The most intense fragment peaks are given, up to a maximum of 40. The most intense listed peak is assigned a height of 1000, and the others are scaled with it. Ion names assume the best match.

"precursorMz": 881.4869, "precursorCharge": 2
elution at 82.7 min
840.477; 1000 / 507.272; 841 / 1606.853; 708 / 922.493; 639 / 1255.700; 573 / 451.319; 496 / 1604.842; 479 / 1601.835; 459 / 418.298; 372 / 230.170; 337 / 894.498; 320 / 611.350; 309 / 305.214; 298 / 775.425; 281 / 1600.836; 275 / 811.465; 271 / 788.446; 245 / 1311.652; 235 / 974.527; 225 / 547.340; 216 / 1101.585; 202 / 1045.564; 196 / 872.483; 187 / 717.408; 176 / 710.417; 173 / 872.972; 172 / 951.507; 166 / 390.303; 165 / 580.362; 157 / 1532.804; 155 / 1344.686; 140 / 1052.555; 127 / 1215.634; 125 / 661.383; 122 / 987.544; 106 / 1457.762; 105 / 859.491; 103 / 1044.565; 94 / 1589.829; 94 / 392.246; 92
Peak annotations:
* 451.319 = y1
* 611.350 = y2
* 710.417 = y3
* 811.465 = y4
* 974.527 = y5
* 1045.564 = y6
* 1255.700 = y8
* 392.246 = b1
* 507.272 = b2
* 717.408 = b4
* 788.446 = b5
* 951.507 = b6
* 1052.555 = b7
* 1311.652 = b9
* 872.483 = parent-H2O(2+)
* 872.972 = parent-NH3(2+)
* 305.214 = whole tag
Candidate sequences:
- [TMTpro]-SDPLAYTVC[Carbamidomethyl]K[TMTpro] (confidence 0.99)
Theoretical neutral mass: 1760.9628 Da | Mass error: -2.0 ppm | Explained intensity: 42% | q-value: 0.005 | Source protein: Histone-lysine N-methyltransferase SMYD3 (SMYD3, Q9H7B4) | Organism: Homo sapiens | Measured neutral mass: 1760.959 Da | Residues whose order the peaks leave open: P3-L4
Probable co-eluting peptide: [TMTpro]-LENGGFPYEK[TMTpro], charge 2, m/z 881.49; its peaks: b2 547.340, y2 580.362, b3 661.383, b5 775.425, y4 840.477, b6 922.493, y5 987.544, y6 1044.565, y7 1101.585, y8 1215.634

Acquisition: This sample is of Homo sapiens origin. Recorded for this sample: strain: GSC456; material: glioblastoma stem cells; health: glioblastoma; fraction: 04. Enzyme used for proteolysis: trypsin. Spectra were recorded on Orbitrap Fusion Lumos using HCD fragmentation.